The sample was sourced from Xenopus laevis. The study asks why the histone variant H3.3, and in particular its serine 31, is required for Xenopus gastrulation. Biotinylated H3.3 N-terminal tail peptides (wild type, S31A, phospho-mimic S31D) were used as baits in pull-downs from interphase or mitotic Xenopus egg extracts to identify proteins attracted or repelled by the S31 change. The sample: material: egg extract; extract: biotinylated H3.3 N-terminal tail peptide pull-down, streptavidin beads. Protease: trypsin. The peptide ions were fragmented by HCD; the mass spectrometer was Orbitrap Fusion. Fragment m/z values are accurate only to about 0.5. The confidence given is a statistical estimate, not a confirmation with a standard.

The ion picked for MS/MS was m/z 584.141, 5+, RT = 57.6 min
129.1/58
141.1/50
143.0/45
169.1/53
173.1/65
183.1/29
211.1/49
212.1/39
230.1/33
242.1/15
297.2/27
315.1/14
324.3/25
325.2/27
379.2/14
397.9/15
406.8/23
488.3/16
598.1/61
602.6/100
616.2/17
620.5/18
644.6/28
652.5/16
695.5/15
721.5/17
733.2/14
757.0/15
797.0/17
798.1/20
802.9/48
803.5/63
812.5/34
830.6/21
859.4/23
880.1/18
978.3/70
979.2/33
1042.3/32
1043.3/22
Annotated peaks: 488.3: y4, 616.2: y5, 812.5: y7, 406.8: y7++, 757.0: y14++, 830.6: y15++, 978.3: y18++, 652.5: y18+++, 733.2: y20+++, 802.9: y22+++, 143.0: b2, 230.1: b3, 721.5: b8, 129.1: y1-H2O, 325.2: b4-H2O, 315.1: a4, 1042.3: y19++ or y9
Candidate: AASIPAPLIKPVVFAGKDVTEPVKGFHK (confidence 90%)
Chemical formula: C138H222N34O35
Calculated mass: 2915.6637 Da
Share of listed intensity explained: 39%
Bonds covered: 10 of 27
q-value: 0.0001
Neutral mass: 2915.669 Da
Residues whose order the peaks leave open: I4-A6, P7-L8, I9-K10, P11-V13, A15-E21, P22-V23, G25-K28